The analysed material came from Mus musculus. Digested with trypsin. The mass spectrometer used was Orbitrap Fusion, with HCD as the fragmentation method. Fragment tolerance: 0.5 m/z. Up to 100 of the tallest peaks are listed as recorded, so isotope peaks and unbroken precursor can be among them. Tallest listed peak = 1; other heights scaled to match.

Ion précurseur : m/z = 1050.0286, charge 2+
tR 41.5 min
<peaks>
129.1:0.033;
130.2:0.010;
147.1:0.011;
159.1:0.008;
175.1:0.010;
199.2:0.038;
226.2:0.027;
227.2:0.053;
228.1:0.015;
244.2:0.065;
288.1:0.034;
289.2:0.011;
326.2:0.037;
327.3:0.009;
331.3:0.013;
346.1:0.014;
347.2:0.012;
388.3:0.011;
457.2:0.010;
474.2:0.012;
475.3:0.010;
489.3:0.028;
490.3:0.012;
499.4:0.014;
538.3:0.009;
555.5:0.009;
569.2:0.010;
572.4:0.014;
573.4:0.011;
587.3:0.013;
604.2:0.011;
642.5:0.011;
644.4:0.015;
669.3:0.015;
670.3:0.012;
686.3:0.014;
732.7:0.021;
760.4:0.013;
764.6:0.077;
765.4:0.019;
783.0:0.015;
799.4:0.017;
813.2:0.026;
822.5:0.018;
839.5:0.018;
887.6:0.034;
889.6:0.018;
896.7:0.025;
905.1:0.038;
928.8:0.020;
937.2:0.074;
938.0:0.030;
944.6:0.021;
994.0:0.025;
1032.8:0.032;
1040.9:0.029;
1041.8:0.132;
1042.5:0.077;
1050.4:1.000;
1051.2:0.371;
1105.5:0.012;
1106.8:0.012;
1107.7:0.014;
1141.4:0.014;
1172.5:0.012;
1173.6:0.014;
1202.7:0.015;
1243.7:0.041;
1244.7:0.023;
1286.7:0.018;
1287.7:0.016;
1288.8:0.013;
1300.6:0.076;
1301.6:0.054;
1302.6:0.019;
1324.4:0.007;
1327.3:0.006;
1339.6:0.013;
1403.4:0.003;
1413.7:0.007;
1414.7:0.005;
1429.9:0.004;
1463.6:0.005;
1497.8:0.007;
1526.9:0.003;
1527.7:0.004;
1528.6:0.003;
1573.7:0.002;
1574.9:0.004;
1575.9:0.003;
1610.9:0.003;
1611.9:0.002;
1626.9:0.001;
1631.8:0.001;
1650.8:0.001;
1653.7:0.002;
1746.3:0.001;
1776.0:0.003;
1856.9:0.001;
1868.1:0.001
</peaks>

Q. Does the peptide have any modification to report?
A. Modifications to report: none.

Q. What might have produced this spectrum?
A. LIVMDNLGPEQERDTGSPK
Estimated probability: 0.99
Also possible: none

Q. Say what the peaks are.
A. 129.1: y1-H2O+ | 147.1: y1+ | 199.2: a2+ | 226.2: y2-H2O+ | 227.2: b2+ | 244.2: y2+ | 326.2: b3+ | 331.3: y3+ | 388.3: y4+ | 457.2: b4+ | 489.3: y5+ | 490.3: y5+ isotope | 572.4: b5+ | 587.3: y6-NH3+ | 604.2: y6+ | 669.3: b6-NH3+ | 686.3: b6+ | 760.4: y7+ | 764.6: y14++ | 799.4: b7+ | 839.5: b8-NH3+ | 887.6: y16++ | 889.6: y8+ | 937.2: y17++ | 1040.9: precursor-H2O++ | 1243.7: y11+ | 1244.7: y11+ isotope | 1300.6: y12+ | 1301.6: y12+ isotope | 1339.6: b12+ | 1413.7: y13+ | 1414.7: y13+ isotope | 1527.7: y14+ | 1528.6: y14+ isotope | 1610.9: b14+ | 1611.9: b14+ isotope

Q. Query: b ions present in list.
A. b2, b3, b4, b5, b6, b7, b12 and b14.

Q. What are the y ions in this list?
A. y1, y2, y3, y4, y5, y6, y7, y8, y11, y12, y13, y14, y16 and y17.

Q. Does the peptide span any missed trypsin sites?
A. The peptide has 1, after R13.